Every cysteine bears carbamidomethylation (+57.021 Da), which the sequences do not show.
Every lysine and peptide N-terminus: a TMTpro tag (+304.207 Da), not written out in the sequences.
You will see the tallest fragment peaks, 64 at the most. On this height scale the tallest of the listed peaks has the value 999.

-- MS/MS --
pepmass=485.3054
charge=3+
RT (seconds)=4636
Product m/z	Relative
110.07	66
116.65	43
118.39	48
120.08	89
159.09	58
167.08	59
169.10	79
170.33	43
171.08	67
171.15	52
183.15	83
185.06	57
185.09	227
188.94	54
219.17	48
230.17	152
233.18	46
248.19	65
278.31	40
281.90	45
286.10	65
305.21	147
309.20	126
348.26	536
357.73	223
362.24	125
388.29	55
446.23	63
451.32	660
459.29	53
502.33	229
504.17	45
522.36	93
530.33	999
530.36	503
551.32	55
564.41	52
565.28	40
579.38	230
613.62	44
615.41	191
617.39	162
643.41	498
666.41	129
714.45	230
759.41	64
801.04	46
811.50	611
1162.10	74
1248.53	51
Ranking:
1. GPALPPKS[Dehydrated]P | probable
Mods: dehydration on S8 | Elemental formula: C56[13C]14H114N12[15N]4O16 | Calculated monoisotopic mass: 1452.8950 Da | Matched intensity: 57% | Bond coverage: 7 of 8
Fragment ions: y2 +S[Dehydrated]P at 185.09; y3 +K at 617.39; y3²⁺ at 309.20; y4 +P at 714.45; y4²⁺ at 357.73; y5 +P at 811.50; b1 +G at 362.24; b2 +P at 459.29; b3 +A at 530.33; b4 +L at 643.41; y2-H2O at 167.08; a3 at 502.33; a4 at 615.41; int(PA) at 169.10; int(PK) at 530.36; whole tag at 305.21

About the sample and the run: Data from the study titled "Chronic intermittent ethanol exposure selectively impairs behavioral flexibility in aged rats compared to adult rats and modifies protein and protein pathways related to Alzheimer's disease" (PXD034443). The sample was prepared from Rattus norvegicus. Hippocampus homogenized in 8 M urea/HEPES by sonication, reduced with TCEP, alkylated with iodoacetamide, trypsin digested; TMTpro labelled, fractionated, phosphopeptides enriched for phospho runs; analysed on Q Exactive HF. Conditions of this sample: material: hippocampus; time: aged (70 weeks old at start); extract: phosphopeptide enrichment; tmt mix: ethanol gavage and water gavage rats; fraction: 5. Protease used: trypsin. Instrument for these spectra: Q Exactive HF.